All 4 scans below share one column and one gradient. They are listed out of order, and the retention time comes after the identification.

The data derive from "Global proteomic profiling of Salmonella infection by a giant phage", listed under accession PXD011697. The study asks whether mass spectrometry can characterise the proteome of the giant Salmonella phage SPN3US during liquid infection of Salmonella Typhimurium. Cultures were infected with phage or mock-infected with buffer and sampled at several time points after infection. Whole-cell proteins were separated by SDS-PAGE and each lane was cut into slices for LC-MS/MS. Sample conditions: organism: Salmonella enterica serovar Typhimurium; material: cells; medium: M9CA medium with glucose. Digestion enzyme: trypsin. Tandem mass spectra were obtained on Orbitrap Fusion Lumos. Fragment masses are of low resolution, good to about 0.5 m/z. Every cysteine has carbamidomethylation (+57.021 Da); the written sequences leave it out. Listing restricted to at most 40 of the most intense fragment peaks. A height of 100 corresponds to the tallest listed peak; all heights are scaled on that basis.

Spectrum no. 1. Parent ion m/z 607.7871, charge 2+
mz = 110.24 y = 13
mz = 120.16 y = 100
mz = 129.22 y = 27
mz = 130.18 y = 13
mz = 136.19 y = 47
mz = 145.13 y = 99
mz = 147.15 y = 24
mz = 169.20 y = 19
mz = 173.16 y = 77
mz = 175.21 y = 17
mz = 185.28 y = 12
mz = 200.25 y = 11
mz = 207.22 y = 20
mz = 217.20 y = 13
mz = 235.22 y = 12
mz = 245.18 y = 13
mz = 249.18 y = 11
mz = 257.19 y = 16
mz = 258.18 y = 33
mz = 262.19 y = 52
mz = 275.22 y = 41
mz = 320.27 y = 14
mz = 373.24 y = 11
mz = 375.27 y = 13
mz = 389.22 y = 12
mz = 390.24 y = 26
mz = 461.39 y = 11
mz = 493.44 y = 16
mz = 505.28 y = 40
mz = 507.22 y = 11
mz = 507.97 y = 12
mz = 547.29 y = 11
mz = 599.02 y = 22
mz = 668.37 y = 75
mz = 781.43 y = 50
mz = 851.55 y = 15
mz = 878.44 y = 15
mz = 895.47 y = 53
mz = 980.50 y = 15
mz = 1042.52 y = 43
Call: TAFNLYDDQK - 99%
Fragment annotation: 120.16 F immonium | 145.13 a2+ | 173.16 b2+ | 668.37 y5+ | 895.47 y7+ | 781.43 y6+ | 136.19 Y immonium | 1042.52 y8+ | 275.22 y2+ | 505.28 y4+ | 258.18 y2-NH3+ | 129.22 y1-H2O+ | 390.24 y3+ | 147.15 y1+ | 599.02 precursor-H2O++ | 257.19 y2-H2O+ | 878.44 y7-NH3+ | 320.27 b3+ | 373.24 y3-NH3+ | 547.29 b5+
Eluted at 51.1 min

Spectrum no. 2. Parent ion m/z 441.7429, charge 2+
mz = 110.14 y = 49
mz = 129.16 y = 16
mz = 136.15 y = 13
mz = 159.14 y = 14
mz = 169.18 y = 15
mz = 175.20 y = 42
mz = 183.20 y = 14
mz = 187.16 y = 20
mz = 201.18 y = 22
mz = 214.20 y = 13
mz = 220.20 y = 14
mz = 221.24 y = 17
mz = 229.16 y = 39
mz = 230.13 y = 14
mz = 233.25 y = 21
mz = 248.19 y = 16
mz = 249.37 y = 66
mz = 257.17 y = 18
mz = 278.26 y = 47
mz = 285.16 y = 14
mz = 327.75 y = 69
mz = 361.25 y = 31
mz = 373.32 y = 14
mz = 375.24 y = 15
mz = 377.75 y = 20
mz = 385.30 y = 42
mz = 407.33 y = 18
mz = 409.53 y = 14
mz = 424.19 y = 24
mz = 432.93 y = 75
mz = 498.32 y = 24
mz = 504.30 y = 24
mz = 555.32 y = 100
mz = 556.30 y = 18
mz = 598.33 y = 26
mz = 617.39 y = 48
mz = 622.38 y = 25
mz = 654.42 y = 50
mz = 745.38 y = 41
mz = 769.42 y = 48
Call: LDVGHSVR - 99%
Fragment annotation: 555.32 y5+ | 432.93 precursor-H2O++ | 327.75 y6++ | 654.42 y6+ | 110.14 H immonium | 769.42 y7+ | 278.26 y5++ | 175.20 y1+ | 385.30 b4+ or y7++ | 229.16 b2+ | 361.25 y3+ | 498.32 y4+ | 504.30 b5-H2O+ | 201.18 a2+ | 556.30 y5+ isotope | 257.17 y2-NH3+
Eluted at 37.7 min

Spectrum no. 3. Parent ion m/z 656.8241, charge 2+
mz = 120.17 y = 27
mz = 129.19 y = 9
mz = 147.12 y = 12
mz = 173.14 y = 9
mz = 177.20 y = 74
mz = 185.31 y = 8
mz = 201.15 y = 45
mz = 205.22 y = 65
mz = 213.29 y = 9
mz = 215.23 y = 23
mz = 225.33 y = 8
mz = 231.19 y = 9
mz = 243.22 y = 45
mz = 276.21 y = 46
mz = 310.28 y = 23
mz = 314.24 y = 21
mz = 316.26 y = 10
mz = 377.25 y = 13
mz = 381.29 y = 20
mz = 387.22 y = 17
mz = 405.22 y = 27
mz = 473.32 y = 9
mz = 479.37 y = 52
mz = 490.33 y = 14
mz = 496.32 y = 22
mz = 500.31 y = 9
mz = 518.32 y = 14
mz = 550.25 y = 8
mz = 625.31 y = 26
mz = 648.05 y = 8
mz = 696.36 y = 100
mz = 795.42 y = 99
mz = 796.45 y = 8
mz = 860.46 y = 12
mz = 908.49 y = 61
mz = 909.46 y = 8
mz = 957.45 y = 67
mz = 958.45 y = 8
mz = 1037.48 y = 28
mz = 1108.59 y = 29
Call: GFAELVAEDAYK - 99%
Fragment annotation: 696.36 y6+ | 795.42 y7+ | 177.20 a2+ | 205.22 b2+ | 908.49 y8+ | 276.21 b3+ | 1108.59 y10+ | 1037.48 y9+ | 405.22 b4+ | 120.17 F immonium | 625.31 y5+ | 310.28 y2+ | 496.32 y4+ | 381.29 y3+ | 387.22 b4-H2O+ | 490.33 a5+ | 518.32 b5+ | 377.25 a4+ | 147.12 y1+ | 500.31 b5-H2O+ | 129.19 y1-H2O+ | 648.05 precursor-H2O++ | 796.45 y7+ isotope | 909.46 y8+ isotope
Eluted at 70.6 min

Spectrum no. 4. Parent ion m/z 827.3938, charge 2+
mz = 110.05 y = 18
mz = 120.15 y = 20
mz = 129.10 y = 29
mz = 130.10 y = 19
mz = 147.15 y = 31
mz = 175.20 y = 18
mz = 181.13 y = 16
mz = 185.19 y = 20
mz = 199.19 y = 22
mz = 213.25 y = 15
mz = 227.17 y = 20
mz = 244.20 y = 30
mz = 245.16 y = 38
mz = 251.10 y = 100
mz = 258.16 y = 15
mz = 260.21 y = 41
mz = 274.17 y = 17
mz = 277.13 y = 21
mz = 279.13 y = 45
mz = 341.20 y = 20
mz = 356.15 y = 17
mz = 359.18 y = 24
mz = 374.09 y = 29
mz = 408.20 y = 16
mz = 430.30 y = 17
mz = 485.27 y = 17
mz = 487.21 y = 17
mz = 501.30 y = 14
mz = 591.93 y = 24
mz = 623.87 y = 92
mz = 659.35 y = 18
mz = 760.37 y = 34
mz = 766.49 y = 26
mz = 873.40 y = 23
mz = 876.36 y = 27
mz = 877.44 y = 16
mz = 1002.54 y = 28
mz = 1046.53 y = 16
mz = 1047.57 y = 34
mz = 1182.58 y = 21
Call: MFEPM[Oxidation]ELTNDAVIK - 99%
Fragment annotation: 251.10 a2+ | 623.87 y11++ | 279.13 b2+ | 260.21 y2+ | 760.37 y7+ | 147.15 y1+ | 129.10 y1-H2O+ | 1002.54 y9+ | 876.36 b7-H2O+ | 359.18 y3+ | 873.40 y8+ | 120.15 F immonium | 341.20 y3-H2O+ | 659.35 y6+ | 430.30 y4+ | 487.21 b4-H2O+ | 408.20 b3+ | 877.44 b7-H2O+ isotope
Eluted at 67.7 min